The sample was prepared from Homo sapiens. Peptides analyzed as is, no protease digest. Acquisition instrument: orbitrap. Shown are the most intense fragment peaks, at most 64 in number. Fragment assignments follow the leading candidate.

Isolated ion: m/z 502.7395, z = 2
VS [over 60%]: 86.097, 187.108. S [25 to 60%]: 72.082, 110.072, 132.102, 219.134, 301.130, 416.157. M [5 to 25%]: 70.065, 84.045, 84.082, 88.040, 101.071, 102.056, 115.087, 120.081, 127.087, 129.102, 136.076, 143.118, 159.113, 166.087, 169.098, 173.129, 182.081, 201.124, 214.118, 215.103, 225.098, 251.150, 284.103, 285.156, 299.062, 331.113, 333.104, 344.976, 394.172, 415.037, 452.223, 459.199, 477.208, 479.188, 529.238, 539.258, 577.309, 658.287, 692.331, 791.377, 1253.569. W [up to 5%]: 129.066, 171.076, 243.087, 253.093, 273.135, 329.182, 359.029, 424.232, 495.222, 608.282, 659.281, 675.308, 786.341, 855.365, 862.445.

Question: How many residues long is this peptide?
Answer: Number of residues: 8.

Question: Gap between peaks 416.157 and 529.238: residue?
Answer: The two peaks differ by 113.081; this matches leucine or isoleucine (L/I), residue mass 113.084.

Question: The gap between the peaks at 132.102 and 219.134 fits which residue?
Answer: Subtraction gives 87.032, which matches the residue mass of serine (S) (87.032).

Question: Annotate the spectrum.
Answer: {"y1": 132.102, "y2": 219.134, "b2": 301.130, "b3": 416.157, "b4": 529.238, "b5": 658.287, "b6": 786.341, "y2-H2O": 201.124, "y3-H2O": 329.182, "b7-H2O": 855.365, "a2": 273.135, "internal HDLE": 495.222, "imm. E-H2O": 84.045, "imm. L/I": 86.097, "imm. D": 88.040, "imm. Q": 101.071, "imm. E": 102.056, "imm. H": 110.072, "imm. Y": 136.076}

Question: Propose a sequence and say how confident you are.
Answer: YHDLEQSI
Estimated probability: 0.99
Other candidates: none found